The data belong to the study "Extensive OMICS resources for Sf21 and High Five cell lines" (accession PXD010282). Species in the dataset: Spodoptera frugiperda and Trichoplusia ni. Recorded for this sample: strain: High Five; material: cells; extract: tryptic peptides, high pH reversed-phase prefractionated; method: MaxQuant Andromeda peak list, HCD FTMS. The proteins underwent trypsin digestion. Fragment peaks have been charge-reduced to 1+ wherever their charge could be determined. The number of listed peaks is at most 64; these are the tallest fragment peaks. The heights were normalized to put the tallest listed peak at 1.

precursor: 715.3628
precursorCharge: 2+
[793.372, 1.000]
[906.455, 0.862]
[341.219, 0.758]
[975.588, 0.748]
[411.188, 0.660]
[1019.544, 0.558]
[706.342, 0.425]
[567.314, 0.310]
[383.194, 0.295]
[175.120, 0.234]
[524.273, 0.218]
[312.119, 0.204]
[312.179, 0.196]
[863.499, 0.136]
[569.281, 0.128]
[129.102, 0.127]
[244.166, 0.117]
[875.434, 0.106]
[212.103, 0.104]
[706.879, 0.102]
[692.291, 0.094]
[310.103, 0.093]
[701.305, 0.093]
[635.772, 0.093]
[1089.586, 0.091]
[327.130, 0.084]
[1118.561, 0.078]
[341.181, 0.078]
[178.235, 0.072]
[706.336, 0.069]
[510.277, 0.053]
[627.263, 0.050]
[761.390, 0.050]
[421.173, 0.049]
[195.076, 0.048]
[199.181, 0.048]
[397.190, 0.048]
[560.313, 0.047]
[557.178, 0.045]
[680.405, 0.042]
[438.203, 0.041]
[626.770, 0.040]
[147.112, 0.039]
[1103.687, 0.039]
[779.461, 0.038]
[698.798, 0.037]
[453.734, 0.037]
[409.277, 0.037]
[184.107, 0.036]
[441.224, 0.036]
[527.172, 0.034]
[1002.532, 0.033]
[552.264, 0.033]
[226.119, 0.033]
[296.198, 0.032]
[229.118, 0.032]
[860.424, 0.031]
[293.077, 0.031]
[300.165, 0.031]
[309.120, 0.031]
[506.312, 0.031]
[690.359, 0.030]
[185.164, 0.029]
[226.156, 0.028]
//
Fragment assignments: 175.120 y1, 229.118 int EV, 312.119 b3, 312.179 y2, 383.194 a4, 397.190 y6++, 411.188 b4, 441.224 y3, 453.734 y7++, 510.277 y8++, 524.273 b5, 569.281 y4, 706.336 y5, 793.372 y6, 906.455 y7, 1019.544 y8, 1118.561 b10
Top candidate: [-17.0265]-QAEVLLSHQEHR
Estimated probability: 99%
Modified residues: cyclisation to pyroglutamate on the N-terminus | Molecular formula: C61H96N20O20 | Calculated mass: 1428.7110 Da | Mass error: +0.0 ppm | Intensity explained: 50% | Bonds covered: 9 of 11 | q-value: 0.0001 | Taxon: Trichoplusia ni | Observed mass: 1428.711 Da | Residues whose order the peaks leave open: Q1-E3